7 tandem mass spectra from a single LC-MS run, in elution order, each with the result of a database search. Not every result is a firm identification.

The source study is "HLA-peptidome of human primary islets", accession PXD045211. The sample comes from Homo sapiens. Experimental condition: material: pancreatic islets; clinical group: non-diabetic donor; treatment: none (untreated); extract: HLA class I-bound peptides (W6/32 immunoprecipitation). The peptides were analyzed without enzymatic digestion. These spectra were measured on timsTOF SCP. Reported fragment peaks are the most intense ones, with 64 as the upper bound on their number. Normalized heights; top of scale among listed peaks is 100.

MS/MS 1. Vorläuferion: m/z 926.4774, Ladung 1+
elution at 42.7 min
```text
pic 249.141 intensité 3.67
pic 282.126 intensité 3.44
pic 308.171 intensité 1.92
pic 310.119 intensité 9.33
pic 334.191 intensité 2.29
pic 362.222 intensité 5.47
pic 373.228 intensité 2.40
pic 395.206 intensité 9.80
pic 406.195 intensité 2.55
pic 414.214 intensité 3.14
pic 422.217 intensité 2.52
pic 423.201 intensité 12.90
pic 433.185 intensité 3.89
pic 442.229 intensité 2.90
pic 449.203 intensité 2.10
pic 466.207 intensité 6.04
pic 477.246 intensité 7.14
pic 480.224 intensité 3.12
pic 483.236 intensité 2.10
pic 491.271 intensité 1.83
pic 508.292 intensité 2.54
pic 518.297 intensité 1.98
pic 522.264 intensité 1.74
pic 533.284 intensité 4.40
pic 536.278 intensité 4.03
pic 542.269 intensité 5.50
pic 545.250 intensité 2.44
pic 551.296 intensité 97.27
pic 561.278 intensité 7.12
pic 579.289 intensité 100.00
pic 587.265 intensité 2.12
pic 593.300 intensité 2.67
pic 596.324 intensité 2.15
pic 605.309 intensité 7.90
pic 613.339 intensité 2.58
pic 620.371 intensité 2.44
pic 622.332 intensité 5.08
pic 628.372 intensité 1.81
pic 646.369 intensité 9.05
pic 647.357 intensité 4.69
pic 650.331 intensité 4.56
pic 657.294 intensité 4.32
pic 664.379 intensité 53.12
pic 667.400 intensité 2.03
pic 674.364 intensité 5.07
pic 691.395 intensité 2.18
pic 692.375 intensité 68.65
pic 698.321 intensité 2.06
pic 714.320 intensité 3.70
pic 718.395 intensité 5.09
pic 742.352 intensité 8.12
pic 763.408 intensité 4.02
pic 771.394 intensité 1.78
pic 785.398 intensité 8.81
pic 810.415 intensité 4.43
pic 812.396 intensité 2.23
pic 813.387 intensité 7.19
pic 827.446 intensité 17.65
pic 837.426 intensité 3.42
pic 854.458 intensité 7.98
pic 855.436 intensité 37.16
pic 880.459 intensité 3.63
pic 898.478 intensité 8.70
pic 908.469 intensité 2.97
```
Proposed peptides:
#1 AYSTGVLCL (90%)
Backbone bonds with an ion: 6 of 8; Species: Homo sapiens
Fragment annotation: y6 at 605.309 | y8 at 855.436 | b4 at 423.201 | b5 at 480.224 | b6 at 579.289 | b7 at 692.375 | y8-H2O at 837.426 | b6-H2O at 561.278 | b7-H2O at 674.364 | a4 at 395.206 | a6 at 551.296 | a7 at 664.379 | p-H2O at 908.469

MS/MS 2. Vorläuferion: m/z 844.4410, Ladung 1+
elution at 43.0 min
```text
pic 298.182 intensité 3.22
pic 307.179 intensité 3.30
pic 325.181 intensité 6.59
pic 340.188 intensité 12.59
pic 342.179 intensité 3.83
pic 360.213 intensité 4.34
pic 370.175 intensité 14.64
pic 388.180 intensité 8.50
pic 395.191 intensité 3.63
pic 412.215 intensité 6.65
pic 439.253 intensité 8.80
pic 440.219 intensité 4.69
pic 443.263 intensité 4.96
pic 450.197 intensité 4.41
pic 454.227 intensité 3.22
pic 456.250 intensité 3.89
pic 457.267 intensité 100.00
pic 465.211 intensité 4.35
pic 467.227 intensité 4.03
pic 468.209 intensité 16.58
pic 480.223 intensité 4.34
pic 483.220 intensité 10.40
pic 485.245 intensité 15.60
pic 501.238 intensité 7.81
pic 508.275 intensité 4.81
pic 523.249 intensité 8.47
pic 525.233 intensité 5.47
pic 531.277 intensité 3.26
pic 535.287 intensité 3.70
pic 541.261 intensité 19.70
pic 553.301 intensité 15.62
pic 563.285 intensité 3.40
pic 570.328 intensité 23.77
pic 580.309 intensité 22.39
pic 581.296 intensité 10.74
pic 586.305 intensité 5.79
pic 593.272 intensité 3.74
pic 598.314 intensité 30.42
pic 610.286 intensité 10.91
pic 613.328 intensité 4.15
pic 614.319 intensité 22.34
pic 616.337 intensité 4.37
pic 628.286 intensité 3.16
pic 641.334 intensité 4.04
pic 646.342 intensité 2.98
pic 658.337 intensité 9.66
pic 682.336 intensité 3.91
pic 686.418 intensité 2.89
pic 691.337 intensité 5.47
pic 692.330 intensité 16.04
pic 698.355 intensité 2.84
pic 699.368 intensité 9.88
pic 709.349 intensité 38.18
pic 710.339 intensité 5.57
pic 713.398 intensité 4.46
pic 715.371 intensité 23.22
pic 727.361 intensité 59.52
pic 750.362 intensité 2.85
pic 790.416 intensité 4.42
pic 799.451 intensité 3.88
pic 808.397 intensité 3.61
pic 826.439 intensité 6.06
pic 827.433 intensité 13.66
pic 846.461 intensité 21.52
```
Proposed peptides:
#1 SVSNPLEV (95%)
Backbone bonds with an ion: 5 of 7; Species: Homo sapiens
Fragment annotation: y3 at 360.213 | y4 at 457.267 | y6 at 658.337 | b4 at 388.180 | b5 at 485.245 | b6 at 598.314 | b7 at 727.361 | y4-H2O at 439.253 | y5-H2O at 553.301 | b4-H2O at 370.175 | b5-H2O at 467.227 | b5-NH3 at 468.209 | b6-H2O at 580.309 | b6-NH3 at 581.296 | b7-H2O at 709.349 | b7-NH3 at 710.339 | a6 at 570.328 | a7 at 699.368 | p-H2O at 826.439 | p-NH3 at 827.433 | NPL internal at 325.181 | PLE internal at 340.188 | SNPL internal at 412.215 | NPLE internal at 454.227

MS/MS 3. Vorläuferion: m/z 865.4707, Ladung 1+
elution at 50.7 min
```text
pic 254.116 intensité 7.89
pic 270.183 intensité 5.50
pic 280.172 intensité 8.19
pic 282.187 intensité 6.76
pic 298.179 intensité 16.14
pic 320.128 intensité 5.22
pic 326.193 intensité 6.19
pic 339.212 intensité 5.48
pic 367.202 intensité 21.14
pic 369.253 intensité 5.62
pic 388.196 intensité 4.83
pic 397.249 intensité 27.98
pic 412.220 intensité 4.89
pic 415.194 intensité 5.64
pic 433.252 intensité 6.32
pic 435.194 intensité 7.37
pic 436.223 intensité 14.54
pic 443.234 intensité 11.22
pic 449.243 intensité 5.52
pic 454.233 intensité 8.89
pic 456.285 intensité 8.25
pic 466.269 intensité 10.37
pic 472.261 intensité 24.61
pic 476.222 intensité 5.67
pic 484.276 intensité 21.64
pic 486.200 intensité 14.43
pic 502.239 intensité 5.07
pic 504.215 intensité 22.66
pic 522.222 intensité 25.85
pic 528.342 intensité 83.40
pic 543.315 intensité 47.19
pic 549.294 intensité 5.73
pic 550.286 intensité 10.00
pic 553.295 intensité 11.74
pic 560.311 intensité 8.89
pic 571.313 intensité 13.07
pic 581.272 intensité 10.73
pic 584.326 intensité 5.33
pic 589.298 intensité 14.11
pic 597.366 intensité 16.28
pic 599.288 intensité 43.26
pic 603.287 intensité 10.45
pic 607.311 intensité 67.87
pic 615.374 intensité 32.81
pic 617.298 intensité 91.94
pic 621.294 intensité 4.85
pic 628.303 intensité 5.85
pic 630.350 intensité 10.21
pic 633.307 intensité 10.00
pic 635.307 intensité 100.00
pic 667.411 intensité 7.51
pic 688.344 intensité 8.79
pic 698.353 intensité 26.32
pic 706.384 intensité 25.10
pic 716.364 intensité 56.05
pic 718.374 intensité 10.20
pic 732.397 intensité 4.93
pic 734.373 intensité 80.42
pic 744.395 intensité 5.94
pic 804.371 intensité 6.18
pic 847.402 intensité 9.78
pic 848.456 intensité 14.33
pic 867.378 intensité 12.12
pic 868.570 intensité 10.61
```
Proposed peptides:
#1 YSSPSIVL (85%)
#2 YSSPSLVL (10%)
These differ only by I and L, which have the same mass.
Backbone bonds with an ion: 6 of 7
Fragment annotation for the leading candidate: y5 at 528.342 | y6 at 615.374 | b4 at 435.194 | b5 at 522.222 | b6 at 635.307 | b7 at 734.373 | y6-H2O at 597.366 | b5-H2O at 504.215 | b6-H2O at 617.298 | b7-H2O at 716.364 | a6 at 607.311 | a7 at 706.384 | PSI-H2O internal at 280.172 | PSI internal at 298.179 | PSIV internal at 397.249

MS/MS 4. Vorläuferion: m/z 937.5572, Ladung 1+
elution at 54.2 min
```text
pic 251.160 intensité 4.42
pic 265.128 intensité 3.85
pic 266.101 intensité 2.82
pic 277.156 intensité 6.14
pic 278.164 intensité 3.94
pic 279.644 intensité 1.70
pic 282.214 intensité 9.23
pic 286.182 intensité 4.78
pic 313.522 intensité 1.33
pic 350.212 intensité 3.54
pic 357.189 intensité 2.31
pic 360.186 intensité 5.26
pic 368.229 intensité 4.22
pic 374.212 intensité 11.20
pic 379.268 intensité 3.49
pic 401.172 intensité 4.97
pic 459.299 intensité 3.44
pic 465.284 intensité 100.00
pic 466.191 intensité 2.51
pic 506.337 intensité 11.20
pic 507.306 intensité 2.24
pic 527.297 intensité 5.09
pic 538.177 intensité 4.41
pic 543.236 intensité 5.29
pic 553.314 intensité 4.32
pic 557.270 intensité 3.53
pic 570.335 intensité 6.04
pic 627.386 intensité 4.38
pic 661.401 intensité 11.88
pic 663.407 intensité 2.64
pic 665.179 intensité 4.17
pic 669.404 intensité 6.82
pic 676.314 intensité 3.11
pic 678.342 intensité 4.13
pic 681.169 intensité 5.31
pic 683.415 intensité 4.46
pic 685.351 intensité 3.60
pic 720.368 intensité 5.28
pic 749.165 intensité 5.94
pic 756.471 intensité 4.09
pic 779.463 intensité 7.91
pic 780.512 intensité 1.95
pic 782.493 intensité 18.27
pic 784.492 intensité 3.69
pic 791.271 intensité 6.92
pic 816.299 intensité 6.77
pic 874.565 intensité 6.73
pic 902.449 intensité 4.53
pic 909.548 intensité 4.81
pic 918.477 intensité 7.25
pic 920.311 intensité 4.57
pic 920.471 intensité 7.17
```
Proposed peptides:
#1 LYPVPLVH (95%)
Backbone bonds with an ion: 6 of 7; Species: Homo sapiens
Fragment annotation: y3 at 368.229 | y4 at 465.284 | y6 at 661.401 | b2 at 277.156 | b3 at 374.212 | b5 at 570.335 | b6 at 683.415 | b7 at 782.493 | PVPLV internal at 506.337

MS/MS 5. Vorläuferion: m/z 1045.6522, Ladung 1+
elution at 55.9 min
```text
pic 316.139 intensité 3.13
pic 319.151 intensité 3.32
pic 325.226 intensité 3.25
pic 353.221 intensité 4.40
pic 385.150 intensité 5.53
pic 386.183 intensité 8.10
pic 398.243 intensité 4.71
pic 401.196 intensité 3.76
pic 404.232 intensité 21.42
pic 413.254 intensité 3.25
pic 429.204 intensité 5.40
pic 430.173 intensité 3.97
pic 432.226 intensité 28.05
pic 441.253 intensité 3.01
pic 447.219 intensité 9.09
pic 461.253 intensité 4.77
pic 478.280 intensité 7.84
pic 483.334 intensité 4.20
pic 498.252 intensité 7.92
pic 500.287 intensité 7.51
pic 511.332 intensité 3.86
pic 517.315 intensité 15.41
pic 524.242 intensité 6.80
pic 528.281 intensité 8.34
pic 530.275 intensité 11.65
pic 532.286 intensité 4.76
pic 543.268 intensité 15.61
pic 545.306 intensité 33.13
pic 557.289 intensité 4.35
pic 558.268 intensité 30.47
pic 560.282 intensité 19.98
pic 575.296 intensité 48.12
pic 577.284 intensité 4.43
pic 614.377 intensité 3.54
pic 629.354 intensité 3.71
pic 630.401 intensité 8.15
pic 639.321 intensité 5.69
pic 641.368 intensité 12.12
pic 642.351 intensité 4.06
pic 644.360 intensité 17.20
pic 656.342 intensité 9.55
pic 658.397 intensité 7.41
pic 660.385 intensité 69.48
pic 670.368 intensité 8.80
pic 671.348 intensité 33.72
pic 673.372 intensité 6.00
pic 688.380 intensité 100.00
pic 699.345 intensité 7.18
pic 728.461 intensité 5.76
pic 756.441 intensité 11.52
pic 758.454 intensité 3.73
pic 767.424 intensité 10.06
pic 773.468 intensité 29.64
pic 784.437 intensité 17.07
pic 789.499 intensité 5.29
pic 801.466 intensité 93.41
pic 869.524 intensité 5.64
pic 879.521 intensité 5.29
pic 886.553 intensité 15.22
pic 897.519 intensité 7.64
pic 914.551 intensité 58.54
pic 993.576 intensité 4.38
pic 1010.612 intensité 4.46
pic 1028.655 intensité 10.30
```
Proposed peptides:
#1 KQFGNILIL (95%)
Backbone bonds with an ion: 6 of 8; Species: Homo sapiens
Fragment annotation: b3 at 404.232 | b4 at 461.253 | b5 at 575.296 | b6 at 688.380 | b7 at 801.466 | b8 at 914.551 | b5-H2O at 557.289 | b5-NH3 at 558.268 | b6-H2O at 670.368 | b6-NH3 at 671.348 | b7-NH3 at 784.437 | b8-NH3 at 897.519 | a6 at 660.385 | a7 at 773.468 | a8 at 886.553 | GNIL internal at 398.243 | FGNI internal at 432.226

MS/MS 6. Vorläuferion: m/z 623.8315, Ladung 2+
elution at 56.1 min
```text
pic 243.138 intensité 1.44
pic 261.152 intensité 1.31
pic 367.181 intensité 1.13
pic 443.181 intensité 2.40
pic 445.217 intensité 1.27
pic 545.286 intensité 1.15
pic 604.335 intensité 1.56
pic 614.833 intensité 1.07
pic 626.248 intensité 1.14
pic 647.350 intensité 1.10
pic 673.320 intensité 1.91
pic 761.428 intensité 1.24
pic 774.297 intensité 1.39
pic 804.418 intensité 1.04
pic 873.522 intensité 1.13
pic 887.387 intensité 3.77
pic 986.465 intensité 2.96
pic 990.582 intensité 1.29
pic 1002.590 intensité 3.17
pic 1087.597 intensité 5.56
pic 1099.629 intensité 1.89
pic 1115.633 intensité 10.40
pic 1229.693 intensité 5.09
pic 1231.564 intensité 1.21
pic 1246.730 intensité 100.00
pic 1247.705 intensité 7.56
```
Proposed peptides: unknown

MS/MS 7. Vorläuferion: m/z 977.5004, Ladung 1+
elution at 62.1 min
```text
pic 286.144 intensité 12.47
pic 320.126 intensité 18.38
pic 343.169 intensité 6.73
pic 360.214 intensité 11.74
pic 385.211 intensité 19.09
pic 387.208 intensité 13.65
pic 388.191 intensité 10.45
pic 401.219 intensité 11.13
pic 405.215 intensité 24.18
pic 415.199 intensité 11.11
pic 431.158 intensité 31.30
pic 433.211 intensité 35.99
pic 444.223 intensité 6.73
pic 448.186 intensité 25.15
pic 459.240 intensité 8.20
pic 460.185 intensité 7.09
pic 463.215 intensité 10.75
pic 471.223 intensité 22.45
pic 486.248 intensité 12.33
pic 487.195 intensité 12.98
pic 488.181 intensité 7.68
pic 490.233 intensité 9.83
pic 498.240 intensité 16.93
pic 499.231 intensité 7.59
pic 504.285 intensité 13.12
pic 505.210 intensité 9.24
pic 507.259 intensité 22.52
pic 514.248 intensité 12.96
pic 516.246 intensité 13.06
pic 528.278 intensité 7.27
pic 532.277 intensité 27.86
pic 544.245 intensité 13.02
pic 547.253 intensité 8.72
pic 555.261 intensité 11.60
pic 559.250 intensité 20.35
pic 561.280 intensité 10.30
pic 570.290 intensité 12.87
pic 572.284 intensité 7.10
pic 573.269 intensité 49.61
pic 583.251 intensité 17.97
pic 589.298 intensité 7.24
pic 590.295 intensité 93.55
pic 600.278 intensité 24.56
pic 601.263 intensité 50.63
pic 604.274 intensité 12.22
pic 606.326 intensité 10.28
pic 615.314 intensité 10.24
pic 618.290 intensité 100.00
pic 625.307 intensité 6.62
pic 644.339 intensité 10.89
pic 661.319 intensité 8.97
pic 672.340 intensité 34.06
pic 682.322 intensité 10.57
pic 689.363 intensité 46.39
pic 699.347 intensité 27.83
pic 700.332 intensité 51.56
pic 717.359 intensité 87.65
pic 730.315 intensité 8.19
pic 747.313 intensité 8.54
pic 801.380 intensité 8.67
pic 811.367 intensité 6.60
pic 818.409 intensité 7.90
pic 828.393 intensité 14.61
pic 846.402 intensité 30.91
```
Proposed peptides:
#1 GDFQGLVEI (75%)
#2 GQFDGLVEL (15%)
Different peptides fit this precursor.
Fragment annotation for the leading candidate: y3 at 360.214 | b3 at 320.126 | b4 at 448.186 | b5 at 505.210 | b6 at 618.290 | b7 at 717.359 | b8 at 846.402 | b4-NH3 at 431.158 | b5-H2O at 487.195 | b5-NH3 at 488.181 | b6-H2O at 600.278 | b6-NH3 at 601.263 | b7-H2O at 699.347 | b7-NH3 at 700.332 | b8-H2O at 828.393 | a6 at 590.295 | a7 at 689.363 | a8 at 818.409